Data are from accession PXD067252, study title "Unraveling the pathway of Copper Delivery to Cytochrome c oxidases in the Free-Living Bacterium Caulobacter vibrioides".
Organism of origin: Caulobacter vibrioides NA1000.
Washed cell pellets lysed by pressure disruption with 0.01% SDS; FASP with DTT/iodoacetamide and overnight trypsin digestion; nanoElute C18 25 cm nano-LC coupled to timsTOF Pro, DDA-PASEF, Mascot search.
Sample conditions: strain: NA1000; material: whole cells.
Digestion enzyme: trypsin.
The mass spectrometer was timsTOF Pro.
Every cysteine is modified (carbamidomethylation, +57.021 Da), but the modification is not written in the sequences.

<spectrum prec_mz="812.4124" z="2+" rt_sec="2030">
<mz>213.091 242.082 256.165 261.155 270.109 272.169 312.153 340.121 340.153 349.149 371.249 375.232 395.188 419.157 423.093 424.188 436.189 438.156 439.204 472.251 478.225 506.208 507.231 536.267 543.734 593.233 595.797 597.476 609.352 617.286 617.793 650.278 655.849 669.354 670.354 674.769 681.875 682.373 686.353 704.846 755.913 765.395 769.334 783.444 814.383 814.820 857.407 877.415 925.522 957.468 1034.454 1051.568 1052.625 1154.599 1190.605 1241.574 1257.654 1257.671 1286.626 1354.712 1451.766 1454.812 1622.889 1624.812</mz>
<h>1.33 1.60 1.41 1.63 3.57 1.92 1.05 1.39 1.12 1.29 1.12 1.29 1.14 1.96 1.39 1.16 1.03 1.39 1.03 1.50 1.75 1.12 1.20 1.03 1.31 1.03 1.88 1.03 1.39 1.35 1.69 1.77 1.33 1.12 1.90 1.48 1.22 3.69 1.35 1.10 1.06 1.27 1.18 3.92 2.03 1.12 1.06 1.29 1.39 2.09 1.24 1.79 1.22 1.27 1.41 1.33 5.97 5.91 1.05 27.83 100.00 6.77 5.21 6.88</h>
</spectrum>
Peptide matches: {"GDPPPGEGGIGGVYVPR": 0.90}
Modified residues: none | Chemical formula: C72H110N20O23 | Calculated mass: 1622.8053 Da | Residues the ladder does not order: G1-D2, P5-E7, G8-V15, P16-R17
Fragment matches: 1451.766 y15, 1354.712 y14, 1257.654 y13, 270.109 b3, 272.169 y2, 650.278 b7, 349.149 b4-H2O